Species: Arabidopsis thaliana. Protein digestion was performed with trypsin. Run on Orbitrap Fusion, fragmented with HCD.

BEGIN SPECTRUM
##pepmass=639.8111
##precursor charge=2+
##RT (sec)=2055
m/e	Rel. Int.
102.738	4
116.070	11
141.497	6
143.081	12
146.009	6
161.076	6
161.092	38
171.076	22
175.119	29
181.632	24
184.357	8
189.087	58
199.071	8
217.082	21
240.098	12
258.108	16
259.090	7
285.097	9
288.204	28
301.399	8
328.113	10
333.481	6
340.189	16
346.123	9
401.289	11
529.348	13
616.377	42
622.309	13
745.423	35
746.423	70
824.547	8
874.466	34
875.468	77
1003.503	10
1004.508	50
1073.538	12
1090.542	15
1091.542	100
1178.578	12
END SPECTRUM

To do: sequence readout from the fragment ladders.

The uncharged mass of the precursor at m/z 639.8111 (2+) is 1277.608 Da.

y series, read from the C-terminus, starting from water plus a proton (19.018):
y1 175.119: +156.101 = R
y2 288.204: +113.085 = L/I
y3 401.289: +113.085 = L/I
y4 529.348: +128.059 = Q
y5 616.377: +87.029 = S
y6 745.423: +129.046 = E
y7 874.466: +129.043 = E
y8 1003.503: +129.037 = E
y9 1090.542: +87.039 = S
From the final y ion to the full peptide (MH+): 188.07 = a gap that may be G + M, or S + T (this step gives no order)

These steps get as far as <188.07>SEEESQLLR, leaving the gaps open. Any L could be I.

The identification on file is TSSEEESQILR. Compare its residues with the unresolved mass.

The gap of 188.07 is TS, calculated 188.080.
Peptide mass: 1277.610 Da (calculated).

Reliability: high
Annotation: 175.12 y1 +R | 288.20 y2 +L | 401.29 y3 +I | 529.35 y4 +Q | 616.38 y5 +S | 745.42 y6 +E | 874.47 y7 +E | 1003.50 y8 +E | 1090.54 y9 +S | 189.09 b2 +TS | 171.08 b2-H2O | 258.11 b3-H2O | 161.09 a2 | 199.07 int. SE-H2O | 217.08 int. SE | 328.11 int. SEE-H2O | 346.12 int. SEE